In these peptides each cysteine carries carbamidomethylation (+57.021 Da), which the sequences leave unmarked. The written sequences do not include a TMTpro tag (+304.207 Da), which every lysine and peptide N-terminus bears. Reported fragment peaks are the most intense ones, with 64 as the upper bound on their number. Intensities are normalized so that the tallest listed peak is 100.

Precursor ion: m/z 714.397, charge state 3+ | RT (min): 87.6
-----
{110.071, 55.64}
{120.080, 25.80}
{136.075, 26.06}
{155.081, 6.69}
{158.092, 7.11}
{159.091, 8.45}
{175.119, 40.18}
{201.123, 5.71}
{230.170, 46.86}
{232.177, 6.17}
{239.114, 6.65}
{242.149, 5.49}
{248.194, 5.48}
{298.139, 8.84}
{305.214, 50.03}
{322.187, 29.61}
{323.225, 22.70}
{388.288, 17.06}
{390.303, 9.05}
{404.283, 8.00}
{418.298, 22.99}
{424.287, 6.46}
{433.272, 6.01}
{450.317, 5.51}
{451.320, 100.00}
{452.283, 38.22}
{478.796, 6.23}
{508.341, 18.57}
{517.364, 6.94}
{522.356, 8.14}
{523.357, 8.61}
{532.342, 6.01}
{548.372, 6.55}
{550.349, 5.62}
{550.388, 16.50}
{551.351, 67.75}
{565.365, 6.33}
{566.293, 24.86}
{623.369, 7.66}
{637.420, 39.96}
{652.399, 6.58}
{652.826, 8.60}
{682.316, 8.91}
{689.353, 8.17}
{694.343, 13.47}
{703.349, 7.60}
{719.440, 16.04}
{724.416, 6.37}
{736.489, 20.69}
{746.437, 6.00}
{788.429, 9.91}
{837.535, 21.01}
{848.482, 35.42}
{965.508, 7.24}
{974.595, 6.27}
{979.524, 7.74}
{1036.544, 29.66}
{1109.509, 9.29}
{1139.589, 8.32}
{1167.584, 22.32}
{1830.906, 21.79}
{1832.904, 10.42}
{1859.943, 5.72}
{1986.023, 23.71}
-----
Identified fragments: y1 at 451.32, y2 at 550.39, y3 at 637.42, y4 at 736.49, y5 at 837.54, y6 at 974.60, b1 at 452.28, b2 at 551.35, b4 at 719.44, b5 at 848.48, b6 at 979.52, b7 at 1036.54, b8 at 1167.58, b9++ at 652.83, b10++ at 703.35, y6-H2O++ at 478.80, b10-H2O++ at 694.34, a1 at 424.29, a2 at 523.36, a8 at 1139.59, internal-TV at 201.12, internal-HT at 239.11, internal-PAE at 298.14, immonium H at 110.07, immonium F at 120.08, tag ion at 305.21
What it could be:
  FVPAEMGMHTVSVK (prob. 0.99)
Modifications: only the fixed ones; Formula: C84[13C]14H159N19[15N]4O25S2; Protein match: Filamin-A (Flna, Q8BTM8); Location: 2202-2215; Taxon: Mus musculus; Measured neutral mass: 2140.169 Da

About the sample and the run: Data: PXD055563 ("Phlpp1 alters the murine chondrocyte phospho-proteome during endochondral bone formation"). Organism of origin: Mus musculus. Digest: trypsin. The experiment used Orbitrap Fusion Lumos as its mass spectrometer.